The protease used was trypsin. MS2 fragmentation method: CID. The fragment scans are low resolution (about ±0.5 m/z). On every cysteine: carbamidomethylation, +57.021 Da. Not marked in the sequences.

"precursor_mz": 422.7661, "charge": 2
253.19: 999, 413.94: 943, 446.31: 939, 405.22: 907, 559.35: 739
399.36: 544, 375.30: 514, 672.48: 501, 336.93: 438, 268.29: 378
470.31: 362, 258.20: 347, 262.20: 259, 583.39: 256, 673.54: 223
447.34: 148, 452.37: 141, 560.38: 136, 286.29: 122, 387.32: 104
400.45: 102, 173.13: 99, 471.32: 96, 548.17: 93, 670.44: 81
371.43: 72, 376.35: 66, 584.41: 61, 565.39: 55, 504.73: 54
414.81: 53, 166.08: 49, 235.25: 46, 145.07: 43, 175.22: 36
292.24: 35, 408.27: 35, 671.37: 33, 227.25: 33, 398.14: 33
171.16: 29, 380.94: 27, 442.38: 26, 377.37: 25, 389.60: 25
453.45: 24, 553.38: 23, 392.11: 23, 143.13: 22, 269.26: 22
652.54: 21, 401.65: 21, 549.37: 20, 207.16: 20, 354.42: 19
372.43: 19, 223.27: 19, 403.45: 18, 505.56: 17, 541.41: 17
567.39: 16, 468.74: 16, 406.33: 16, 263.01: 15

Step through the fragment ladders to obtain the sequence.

Precursor: m/z 422.7661; charge: 2+; neutral mass: 843.518 Da.

y ladder (C-terminus first), start = water + proton (19.018):
y1 175.22: +156.20 = R
y2 262.20: +86.98 = S
y3 375.30: +113.10 = L/I
y4 446.31: +71.01 = A
y5 559.35: +113.04 = L/I
y6 672.48: +113.13 = L/I
Delta (MH+ - last y): 172.04 = a gap, perhaps A + T, or D + G

b-ion series, N-terminus onward, starting at 1.007 (a proton):
b2 173.13: +172.12 = a gap, perhaps A + T, or D + G
b3 286.29: +113.16 = L/I
b4 399.36: +113.07 = L/I
b5 470.31: +70.95 = A
b6 583.39: +113.08 = L/I
b7 670.44: +87.05 = S
Taking water and the last b ion from MH+ leaves 156.07 = R

Reading, N- to C-terminus: [gap 172.12]LLALSR (unresolved stretches are given as masses). Each L may be isoleucine.

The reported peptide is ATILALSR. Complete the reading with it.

172.12 Da is AT, whose residues add up to 172.085.
Calculated mass 843.518 Da; observed 843.518 Da.

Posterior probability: 99%
Ions assigned: {"a2": 145.07, "b2": 173.13, "y1": 175.22, "a3": 258.20, "y2": 262.20, "b3-H2O": 268.29, "b3": 286.29, "y6(2+)": 336.93, "y3": 375.30, "y3 13C": 376.35, "y7(2+)": 387.32, "b4": 399.36, "b4 13C": 400.45, "parent-H2O(2+)": 413.94, "a5": 442.38, "y4": 446.31, "y4 13C": 447.34, "b5-H2O": 452.37, "b5-H2O 13C": 453.45, "b5": 470.31, "b5 13C": 471.32, "y5": 559.35, "y5 13C": 560.38, "b6-H2O": 565.39, "b6": 583.39, "b6 13C": 584.41, "b7": 670.44, "b7 13C": 671.37, "y6": 672.48, "y6 13C": 673.54}